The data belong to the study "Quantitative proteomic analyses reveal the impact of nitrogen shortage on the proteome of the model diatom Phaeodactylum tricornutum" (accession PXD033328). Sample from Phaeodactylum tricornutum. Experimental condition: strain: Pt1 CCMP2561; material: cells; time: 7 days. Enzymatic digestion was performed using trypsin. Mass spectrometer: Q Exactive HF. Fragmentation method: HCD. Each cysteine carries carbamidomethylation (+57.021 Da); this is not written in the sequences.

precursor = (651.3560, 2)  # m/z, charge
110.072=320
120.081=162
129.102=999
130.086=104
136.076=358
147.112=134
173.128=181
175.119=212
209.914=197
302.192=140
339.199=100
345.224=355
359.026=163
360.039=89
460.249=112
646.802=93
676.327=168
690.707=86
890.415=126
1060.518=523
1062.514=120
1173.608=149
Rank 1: KLGLVDSEDGIR (confidence 0.99)
Elemental formula: C55H96N16O20; Calculated mass: 1300.6987 Da; Share of listed intensity explained: 34%; Cleavages seen: 7 of 11; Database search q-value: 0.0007; Organism: Phaeodactylum tricornutum; Precursor neutral mass: 1300.697 Da
Explained peaks:
110.072=320 <?>
120.081=162 <?>
129.102=999 <?>
130.086=104 <?>
136.076=358 <?>
147.112=134 <?>
173.128=181 <?>
175.119=212 <y1>
209.914=197 <?>
302.192=140 <?>
339.199=100 <?>
345.224=355 <y3>
359.026=163 <?>
360.039=89 <?>
460.249=112 <y4>
646.802=93 <?>
676.327=168 <y6>
690.707=86 <?>
890.415=126 <y8>
1060.518=523 <y10>
1062.514=120 <?>
1173.608=149 <y11>